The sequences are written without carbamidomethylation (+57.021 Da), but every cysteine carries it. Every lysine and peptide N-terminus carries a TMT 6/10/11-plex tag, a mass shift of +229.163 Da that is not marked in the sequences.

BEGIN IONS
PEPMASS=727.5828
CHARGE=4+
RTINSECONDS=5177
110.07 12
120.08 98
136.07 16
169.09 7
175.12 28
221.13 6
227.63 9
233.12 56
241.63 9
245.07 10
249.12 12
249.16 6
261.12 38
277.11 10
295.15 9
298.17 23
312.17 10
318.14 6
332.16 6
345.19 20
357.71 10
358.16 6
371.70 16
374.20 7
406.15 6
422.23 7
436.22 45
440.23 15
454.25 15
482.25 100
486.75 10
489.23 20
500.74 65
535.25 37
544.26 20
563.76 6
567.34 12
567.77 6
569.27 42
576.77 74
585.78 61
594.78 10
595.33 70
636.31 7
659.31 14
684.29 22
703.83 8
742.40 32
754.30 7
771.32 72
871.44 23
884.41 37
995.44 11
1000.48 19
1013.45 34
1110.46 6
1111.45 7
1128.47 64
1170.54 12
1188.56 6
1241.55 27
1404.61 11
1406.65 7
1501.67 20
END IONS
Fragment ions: y1+ (175.12) | y2+ (312.17) | y3+ (440.23) | y4+ (569.27) | y5+ (684.29) | y6+ (771.32) | y7+ (884.41) | y8+ (1013.45) | y9+ (1128.47) | y10+ (1241.55) | y11+ (1404.61) | y12+ (1501.67) | b1+ (345.19) | b2+ (482.25) | b2++ (241.63) | b3+ (595.33) | b3++ (298.17) | b4+ (742.40) | b4++ (371.70) | b5+ (871.44) | b5++ (436.22) | b6+ (1000.48) | b6++ (500.74) | b7++ (544.26) | b8+ (1188.56) | b8++ (594.78) | b10+ (1406.65) | b10++ (703.83) | y2-NH3+ (295.15) | y6-NH3+ (754.30) | y8-H2O+ (995.44) | y9-H2O+ (1110.46) | y9-NH3+ (1111.45) | b7-H2O++ (535.25) | b8-H2O+ (1170.54) | b8-H2O++ (585.78) | b9-H2O++ (659.31) | a2+ (454.25) | a3+ (567.34) | internal-AP (169.09) | internal-TF-CO (221.13) | internal-PY-CO (233.12) | internal-DE (245.07) | internal-TF (249.12) | internal-PY (261.12) | internal-FE (277.11) | internal-APY (332.16) | internal-IDE (358.16) | internal-PYI (374.20) | internal-FEE (406.15) | internal-PYID (489.23) | imm H (110.07) | imm F (120.08) | imm Y (136.07)
Best candidate: DHLFEESTFAPYIDELSDEQHR
Estimated probability: 90%
Close rivals: none in contention
Mods: only the fixed ones; Molecular formula: C126[13C]4H188N31[15N]O44; Calculated monoisotopic mass: 2906.3562 Da; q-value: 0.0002; Protein: Reticulon-1 (Rtn1, Q8K0T0); Residues: 252-273; Observed mass: 2906.302 Da; Residues whose order the peaks leave open: F9-A10

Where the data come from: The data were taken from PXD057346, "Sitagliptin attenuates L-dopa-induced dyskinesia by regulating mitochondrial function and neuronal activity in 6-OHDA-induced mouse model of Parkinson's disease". In terms of species, the sample is from Mus musculus. Protein digestion was performed with trypsin. Spectra from Orbitrap Exploris 240, fragmentation method HCD.